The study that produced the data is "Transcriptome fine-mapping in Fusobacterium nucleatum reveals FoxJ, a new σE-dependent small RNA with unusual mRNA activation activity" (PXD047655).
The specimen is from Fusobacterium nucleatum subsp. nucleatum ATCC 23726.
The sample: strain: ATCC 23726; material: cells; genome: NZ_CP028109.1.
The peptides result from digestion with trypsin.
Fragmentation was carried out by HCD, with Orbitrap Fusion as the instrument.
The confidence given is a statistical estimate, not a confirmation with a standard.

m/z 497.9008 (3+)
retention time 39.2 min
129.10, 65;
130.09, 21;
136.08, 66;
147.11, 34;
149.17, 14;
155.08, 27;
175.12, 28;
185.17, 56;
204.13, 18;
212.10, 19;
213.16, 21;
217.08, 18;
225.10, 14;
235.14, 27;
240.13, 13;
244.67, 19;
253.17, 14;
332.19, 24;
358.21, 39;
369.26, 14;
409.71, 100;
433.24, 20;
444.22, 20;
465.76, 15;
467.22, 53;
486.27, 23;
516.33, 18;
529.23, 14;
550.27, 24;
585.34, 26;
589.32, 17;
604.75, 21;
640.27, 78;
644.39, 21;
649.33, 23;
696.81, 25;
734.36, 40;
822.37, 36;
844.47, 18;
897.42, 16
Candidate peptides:
1) VLAC[Carbamidomethyl]DN[Deamidated]GRDEVSR: confident
Modified residues: carbamidomethylation on C4 and deamidation on N6
Molecular formula: C58H98N20O24S
Calculated monoisotopic mass: 1490.6784 Da
Intensity explained: 33%
Bond coverage: 6 of 12
Source protein: DNA 3'-5' helicase (pcrA, D5RAK1)
Position in protein: 318-330
Species: Fusobacterium nucleatum
Neutral mass: 1490.681 Da
Matched peaks:
129.10, 65 (n/a);
130.09, 21 (n/a);
136.08, 66 (n/a);
147.11, 34 (n/a);
149.17, 14 (n/a);
155.08, 27 (n/a);
175.12, 28 (y1);
185.17, 56 (a2);
204.13, 18 (n/a);
212.10, 19 (n/a);
213.16, 21 (b2);
217.08, 18 (n/a);
225.10, 14 (n/a);
235.14, 27 (n/a);
240.13, 13 (n/a);
244.67, 19 (n/a);
253.17, 14 (n/a);
332.19, 24 (n/a);
358.21, 39 (n/a);
369.26, 14 (n/a);
409.71, 100 (y7^2);
433.24, 20 (n/a);
444.22, 20 (n/a);
465.76, 15 (n/a);
467.22, 53 (y8^2);
486.27, 23 (n/a);
516.33, 18 (n/a);
529.23, 14 (n/a);
550.27, 24 (n/a);
585.34, 26 (n/a);
589.32, 17 (n/a);
604.75, 21 (y10^2);
640.27, 78 (y11^2);
644.39, 21 (n/a);
649.33, 23 (n/a);
696.81, 25 (y12^2);
734.36, 40 (n/a);
822.37, 36 (n/a);
844.47, 18 (n/a);
897.42, 16 (n/a)